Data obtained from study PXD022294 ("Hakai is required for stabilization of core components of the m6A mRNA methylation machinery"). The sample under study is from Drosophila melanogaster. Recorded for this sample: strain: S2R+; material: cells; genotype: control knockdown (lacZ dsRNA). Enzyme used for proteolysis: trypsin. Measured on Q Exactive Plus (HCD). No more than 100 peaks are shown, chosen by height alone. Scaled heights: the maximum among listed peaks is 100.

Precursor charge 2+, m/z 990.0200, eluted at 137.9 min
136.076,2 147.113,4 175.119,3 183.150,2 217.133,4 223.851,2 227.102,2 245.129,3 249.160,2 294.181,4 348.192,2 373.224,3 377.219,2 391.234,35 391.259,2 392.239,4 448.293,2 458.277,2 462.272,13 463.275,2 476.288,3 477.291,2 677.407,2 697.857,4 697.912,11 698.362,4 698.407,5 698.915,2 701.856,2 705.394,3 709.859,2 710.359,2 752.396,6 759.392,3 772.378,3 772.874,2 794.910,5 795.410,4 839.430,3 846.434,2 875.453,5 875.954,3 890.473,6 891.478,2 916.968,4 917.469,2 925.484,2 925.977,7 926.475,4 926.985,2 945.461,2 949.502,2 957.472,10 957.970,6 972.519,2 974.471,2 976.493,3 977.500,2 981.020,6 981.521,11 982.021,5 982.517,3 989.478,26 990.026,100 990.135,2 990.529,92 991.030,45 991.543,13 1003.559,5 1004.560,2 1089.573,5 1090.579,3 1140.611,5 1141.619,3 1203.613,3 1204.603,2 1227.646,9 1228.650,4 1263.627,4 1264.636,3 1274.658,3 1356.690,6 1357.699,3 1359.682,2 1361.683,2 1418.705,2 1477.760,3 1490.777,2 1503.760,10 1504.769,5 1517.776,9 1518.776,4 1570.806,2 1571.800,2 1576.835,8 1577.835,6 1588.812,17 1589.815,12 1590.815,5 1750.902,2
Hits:
1) KTFVFESHLNASGVAPFK: very strong, 99%
Mass error: -2.9 ppm; Share of listed intensity explained: 78%; From protein: TEP1-F (Tep4, M9PDR0); Location: 445-462; Observed mass: 1978.025 Da; Order not fixed by the main ion series: none
Annotation:
990.03 → p++
990.53 → p++ isotope
991.03 → p++ 2nd isotope
391.23 → y3
1588.81 → b15
462.27 → y4
1589.82 → b15 isotope
981.52 → p-H2O++ isotope
1503.76 → y14
1227.65 → y12
1517.78 → b14
925.98 → y17++
890.47 → y9
981.02 → p-H2O++
1356.69 → y13
752.40 → b6
1590.82 → b15 2nd isotope
1504.77 → y14 isotope
1003.56 → y10
794.91 → b15++
982.02 → p-H2O++ 2nd isotope
1089.57 → b9
1140.61 → y11
875.45 → y16++
1518.78 → b14 isotope
147.11 → y1
392.24 → y3 isotope
1228.65 → y12 isotope
916.97 → b17++
294.18 → y2
217.13 → internal PF-CO
926.48 → y17++ isotope
795.41 → b15++ isotope
839.43 → b7
476.29 → b4
705.39 → y7
875.95 → y16++ isotope
982.52 → p-H2O++ 3rd isotope
1203.61 → b10
976.49 → b8
373.22 → y3-H2O
1141.62 → y11 isotope
759.39 → b14++
245.13 → internal PF
1357.70 → y13 isotope
1090.58 → b9 isotope
1274.66 → b11
463.28 → y4 isotope
1361.68 → b12
710.36 → b13++ isotope
1004.56 → y10 isotope
709.86 → b13++
448.29 → a4
1418.71 → b13
348.19 → internal TFV
917.47 → b17++ isotope
458.28 → b4-H2O
377.22 → b3
977.50 → b8 isotope
891.48 → y9 isotope
477.29 → b4 isotope
1571.80 → b15-H2O isotope
1570.81 → b15-H2O